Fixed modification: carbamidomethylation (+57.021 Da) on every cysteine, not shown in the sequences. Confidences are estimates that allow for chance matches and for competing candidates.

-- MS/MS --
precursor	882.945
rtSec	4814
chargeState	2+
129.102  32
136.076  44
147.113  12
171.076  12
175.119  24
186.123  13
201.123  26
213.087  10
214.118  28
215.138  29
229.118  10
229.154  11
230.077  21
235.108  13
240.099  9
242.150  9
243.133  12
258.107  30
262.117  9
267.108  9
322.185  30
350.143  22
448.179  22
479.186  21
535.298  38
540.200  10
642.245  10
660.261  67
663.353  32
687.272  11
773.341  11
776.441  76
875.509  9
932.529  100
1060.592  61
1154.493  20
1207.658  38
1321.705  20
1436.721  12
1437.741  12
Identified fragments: 322.185 = y2, 535.298 = y4, 663.353 = y5, 776.441 = y6, 875.509 = y7, 932.529 = y8, 1060.592 = y9, 1207.658 = y10, 1321.705 = y11, 1436.721 = y12, 214.118 = b3, 540.200 = b6-NH3, 687.272 = b7-NH3, 186.123 = a3, 230.077 = internal ND, 242.150 = internal LQ, 262.117 = internal NF
Shortlist: {"GGVNDNFQGVLQNVRF selected as M+1": "90%"}
PTMs: none
Molecular formula: C77H118N24O24
Matched intensity: 53%
Bond coverage: 11 of 15
Protein's organism: Homo sapiens

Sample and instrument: Species: Homo sapiens. Method used for fragmentation: HCD.